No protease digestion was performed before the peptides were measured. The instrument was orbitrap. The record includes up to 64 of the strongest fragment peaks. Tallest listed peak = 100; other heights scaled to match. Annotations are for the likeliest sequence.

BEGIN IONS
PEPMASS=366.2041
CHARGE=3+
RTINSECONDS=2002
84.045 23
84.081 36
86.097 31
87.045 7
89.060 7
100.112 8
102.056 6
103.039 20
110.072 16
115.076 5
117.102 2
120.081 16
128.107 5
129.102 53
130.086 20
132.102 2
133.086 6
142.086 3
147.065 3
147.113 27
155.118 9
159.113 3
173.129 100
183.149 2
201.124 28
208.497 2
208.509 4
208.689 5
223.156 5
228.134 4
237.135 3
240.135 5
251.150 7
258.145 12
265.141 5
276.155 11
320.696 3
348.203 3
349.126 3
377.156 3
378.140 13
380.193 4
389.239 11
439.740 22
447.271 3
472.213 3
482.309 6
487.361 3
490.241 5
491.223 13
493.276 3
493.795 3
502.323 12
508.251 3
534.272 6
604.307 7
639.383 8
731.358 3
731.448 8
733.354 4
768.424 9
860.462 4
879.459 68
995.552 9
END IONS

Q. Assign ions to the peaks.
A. y1 +K at 147.11 | y2 +E at 276.16 | y3 +I at 389.24 | y4 +L at 502.32 | y5 +H at 639.38 | y6 +E at 768.42 | y8 +VQ at 995.55 | b2 +TV at 201.12 | y1-H2O at 129.10 | y1-NH3 at 130.09 | y2-H2O at 258.15 | y7-NH3 at 879.46 | y7-H2O++ at 439.74 | a2 at 173.13 | internal HL-CO at 223.16 | internal VQ at 228.13 | internal HL at 251.15 | internal EHL at 380.19 | internal EHLI at 493.28 | internal QEHL at 508.25 | E-H2O immonium at 84.05 | K-NH3 immonium at 84.08 | L/I immonium at 86.10 | E immonium at 102.06 | H immonium at 110.07

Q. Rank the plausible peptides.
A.
1. TVQEHLIEK [0.99]